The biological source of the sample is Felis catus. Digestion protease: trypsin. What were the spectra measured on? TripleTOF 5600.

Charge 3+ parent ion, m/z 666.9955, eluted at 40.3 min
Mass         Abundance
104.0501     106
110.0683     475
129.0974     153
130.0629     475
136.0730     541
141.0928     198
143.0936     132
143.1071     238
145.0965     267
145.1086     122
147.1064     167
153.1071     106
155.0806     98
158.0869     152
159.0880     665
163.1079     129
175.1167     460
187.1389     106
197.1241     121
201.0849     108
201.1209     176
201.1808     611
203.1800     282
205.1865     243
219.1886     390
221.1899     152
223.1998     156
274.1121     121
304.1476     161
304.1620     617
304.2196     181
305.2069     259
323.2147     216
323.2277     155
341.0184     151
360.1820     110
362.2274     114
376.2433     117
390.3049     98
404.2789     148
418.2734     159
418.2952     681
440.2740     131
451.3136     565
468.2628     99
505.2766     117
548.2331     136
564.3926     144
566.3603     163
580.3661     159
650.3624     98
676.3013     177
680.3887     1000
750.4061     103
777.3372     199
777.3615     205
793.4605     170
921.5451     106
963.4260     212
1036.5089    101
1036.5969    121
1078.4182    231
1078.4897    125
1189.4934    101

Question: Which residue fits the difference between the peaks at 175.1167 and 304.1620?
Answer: Spacing 129.0453 -> glutamate (E), residue mass 129.0426.

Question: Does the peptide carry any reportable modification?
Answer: Yes, this peptide has an iTRAQ 8-plex tag on the N-terminus.

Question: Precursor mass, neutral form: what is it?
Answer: (m/z − 1.00728) × 3 = 1997.965 Da.

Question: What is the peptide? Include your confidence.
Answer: [+304.2054]-IFDLQDWTQEDER (prob. 99%)

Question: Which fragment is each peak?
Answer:
m/z 175.1167: y1
m/z 304.1620: y2
m/z 390.3049: a1
m/z 418.2952: b1
m/z 548.2331: y4
m/z 676.3013: y5
m/z 680.3887: b3
m/z 777.3372: y6
m/z 793.4605: b4
m/z 921.5451: b5
m/z 963.4260: y7
m/z 1189.4934: y9-17

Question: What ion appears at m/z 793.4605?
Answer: The ion b4 gives the peak at m/z 793.4605; it corresponds to the first 4 residues (IFDL), charge 1+.

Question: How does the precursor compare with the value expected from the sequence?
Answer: The theoretical m/z is 666.9952, which gives an error of +0.5 ppm.